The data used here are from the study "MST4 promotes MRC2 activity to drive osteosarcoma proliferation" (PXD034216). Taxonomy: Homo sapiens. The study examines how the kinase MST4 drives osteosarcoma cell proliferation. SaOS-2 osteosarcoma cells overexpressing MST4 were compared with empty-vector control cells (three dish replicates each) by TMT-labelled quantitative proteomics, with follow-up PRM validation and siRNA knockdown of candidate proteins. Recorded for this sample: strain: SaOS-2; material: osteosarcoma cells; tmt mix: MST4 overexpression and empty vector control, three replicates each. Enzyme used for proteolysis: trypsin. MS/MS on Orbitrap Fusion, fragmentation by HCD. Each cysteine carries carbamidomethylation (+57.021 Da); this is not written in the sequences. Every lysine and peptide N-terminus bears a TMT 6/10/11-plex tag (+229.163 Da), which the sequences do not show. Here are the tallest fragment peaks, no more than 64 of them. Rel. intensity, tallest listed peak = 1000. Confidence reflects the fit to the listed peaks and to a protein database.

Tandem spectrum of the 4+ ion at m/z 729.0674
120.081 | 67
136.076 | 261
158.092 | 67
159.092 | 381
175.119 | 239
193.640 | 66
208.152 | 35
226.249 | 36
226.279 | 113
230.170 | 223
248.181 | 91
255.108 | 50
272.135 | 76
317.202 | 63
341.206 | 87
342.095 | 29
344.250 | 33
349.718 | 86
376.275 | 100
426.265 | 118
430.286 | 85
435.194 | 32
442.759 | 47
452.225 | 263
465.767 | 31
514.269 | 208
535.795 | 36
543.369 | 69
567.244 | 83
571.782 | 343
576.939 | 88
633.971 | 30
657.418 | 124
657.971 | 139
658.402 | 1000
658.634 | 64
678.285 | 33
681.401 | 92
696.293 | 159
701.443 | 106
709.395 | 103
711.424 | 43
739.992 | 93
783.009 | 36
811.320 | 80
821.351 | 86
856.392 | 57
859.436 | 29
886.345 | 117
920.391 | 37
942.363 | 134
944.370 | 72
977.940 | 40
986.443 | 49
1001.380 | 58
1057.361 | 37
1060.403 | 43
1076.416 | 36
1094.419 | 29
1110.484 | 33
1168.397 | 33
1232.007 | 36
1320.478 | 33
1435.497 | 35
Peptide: RGPWWDDWERDQDMDEDYNR
Match confidence: almost certain
PTMs: only the fixed ones
Error: -0.2 ppm
Protein: YLP motif-containing protein 1 (YLPM1, P49750)
Location: 1261-1280
Observed mass: 2912.240 Da
Residues the ladder does not order: G2-W4, W8-D11, Q12-D13, Y18-N19
Assigned peaks: 175.119 = y1; 452.225 = y3; 696.293 = y5; 811.320 = y6; 942.363 = y7; 886.345 = y13(2+); 1001.380 = y15(2+); 1094.419 = y16(2+); 193.640 = b1(2+); 514.269 = b6(2+); 571.782 = b7(2+); 576.939 = b11(3+); 986.443 = b13(2+); 657.971 = b13(3+); 739.992 = b15(3+); 783.009 = b16(3+); 821.351 = b17(3+); 158.092 = y1-NH3; 272.135 = y2-NH3; 435.194 = y3-NH3; 678.285 = y5-H2O; 426.265 = b2-NH3; 709.395 = b4-NH3; 856.392 = b11-NH3(2+); 977.940 = b13-NH3(2+); 136.076 = imm. Y; 159.092 = imm. W; 230.170 = tag ion